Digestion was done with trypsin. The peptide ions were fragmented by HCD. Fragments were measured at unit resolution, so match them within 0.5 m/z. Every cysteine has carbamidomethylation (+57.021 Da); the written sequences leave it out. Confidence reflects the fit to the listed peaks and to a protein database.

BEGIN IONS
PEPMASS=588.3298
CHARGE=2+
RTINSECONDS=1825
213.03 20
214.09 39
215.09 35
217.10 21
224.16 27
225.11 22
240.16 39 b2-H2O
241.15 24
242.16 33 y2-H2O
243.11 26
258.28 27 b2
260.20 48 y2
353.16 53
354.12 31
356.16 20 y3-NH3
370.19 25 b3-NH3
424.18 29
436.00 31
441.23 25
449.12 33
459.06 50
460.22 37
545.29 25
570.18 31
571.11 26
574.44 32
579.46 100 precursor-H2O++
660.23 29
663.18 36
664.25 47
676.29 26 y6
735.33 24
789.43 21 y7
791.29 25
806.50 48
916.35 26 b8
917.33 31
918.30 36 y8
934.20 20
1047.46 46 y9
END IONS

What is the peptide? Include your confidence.
KEELSESLLK
Match probability: 99%

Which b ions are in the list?
b2 and b8.